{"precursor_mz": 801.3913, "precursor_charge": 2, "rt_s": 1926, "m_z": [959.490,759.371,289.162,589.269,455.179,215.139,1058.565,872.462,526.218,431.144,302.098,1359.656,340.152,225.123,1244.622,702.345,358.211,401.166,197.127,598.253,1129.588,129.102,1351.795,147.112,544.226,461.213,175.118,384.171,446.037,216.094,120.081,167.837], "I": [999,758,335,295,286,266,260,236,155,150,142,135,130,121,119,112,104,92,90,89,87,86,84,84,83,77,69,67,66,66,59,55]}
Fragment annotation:
ion	m/z
y1+	175.118
y2+	289.162
y4+	461.213
y6+	589.269
y7+	702.345
y8+	759.371
y9+	872.462
y10+	959.490
y11+	1058.565
y12+	1129.588
y13+	1244.622
y14+	1359.656
b5+	544.226
b2-H2O+	225.123
b3-H2O+	340.152
b4-H2O+	455.179
b5-H2O+	526.218
a2+	215.139
int(DDA)	302.098
int(DDAV)	401.166
Candidate sequences: {"EIDDAVSIGLGAGDNR": "99%"}
Monoisotopic mass: 1600.7693 Da
Error: -0.8 ppm
Intensity explained: 83%
Cleavages seen: 12 of 15
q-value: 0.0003
Neutral mass: 1600.768 Da
Order not fixed by the main ion series: E1-I2, G11-A12, G13-D14

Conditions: Protein cleavage by trypsin. The mass spectrometer used was Q Exactive HF, with HCD as the fragmentation method.